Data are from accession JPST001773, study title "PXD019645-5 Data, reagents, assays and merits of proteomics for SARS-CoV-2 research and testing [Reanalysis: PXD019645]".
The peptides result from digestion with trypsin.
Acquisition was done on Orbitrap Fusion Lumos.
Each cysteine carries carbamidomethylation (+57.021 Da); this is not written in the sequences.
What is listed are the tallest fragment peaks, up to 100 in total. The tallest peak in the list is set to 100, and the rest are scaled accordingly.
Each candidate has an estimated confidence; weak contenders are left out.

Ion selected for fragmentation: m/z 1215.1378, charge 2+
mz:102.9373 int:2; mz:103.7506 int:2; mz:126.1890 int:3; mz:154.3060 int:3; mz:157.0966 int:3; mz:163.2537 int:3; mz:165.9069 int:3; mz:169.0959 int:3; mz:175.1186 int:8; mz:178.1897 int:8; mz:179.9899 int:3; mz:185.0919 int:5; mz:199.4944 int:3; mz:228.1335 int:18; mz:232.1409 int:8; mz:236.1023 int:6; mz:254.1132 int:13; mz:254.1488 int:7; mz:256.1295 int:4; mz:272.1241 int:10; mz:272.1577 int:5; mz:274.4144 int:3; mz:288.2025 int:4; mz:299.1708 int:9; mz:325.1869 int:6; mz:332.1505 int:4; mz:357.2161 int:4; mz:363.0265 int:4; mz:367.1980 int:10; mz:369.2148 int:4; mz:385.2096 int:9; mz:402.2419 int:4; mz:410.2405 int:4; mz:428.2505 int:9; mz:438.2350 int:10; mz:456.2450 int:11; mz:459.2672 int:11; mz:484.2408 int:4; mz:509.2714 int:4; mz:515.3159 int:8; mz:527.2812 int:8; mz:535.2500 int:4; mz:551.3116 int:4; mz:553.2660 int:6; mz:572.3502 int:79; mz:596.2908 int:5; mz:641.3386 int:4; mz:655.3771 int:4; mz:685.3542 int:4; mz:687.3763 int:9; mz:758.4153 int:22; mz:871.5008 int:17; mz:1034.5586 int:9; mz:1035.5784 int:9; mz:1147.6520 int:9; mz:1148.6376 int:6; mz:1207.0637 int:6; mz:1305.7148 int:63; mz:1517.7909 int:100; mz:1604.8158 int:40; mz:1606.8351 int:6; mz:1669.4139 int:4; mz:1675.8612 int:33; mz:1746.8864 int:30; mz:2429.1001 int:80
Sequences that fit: {"LNAPSSLAASPDGTLYIADLGNIR": 0.99}
Calculated mass: 2428.2598 Da
Precursor mass error: +0.5 ppm
Explained intensity: 69%
Backbone bonds with an ion: 17 of 23
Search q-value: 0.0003
Precursor neutral mass: 2428.261 Da
Stretches of unproven order: L1-N2, P4-L7, P11-D12, G13-T14
Marked peaks: 175.1186 y1 | 288.2025 y2 | 402.2419 y3 | 459.2672 y4 | 572.3502 y5 | 687.3763 y6 | 758.4153 y7 | 871.5008 y8 | 1034.5586 y9 | 1147.6520 y10 | 1305.7148 y12 | 1517.7909 y14 | 1604.8158 y15 | 1675.8612 y16 | 1746.8864 y17 | 228.1335 b2 | 299.1708 b3 | 553.2660 b6-17 | 157.0966 int(PS-28) | 169.0959 int(AP) | 185.0919 int(PS) | 254.1132 int(PSS-18) | 254.1488 int(SLA-18) | 256.1295 int(APS) | 272.1241 int(PSS) | 272.1577 int(SLA) | 385.2096 int(PSSL) | 456.2450 int(PSSLA) | 484.2408 int(PDGTL) | 527.2812 int(PSSLAA)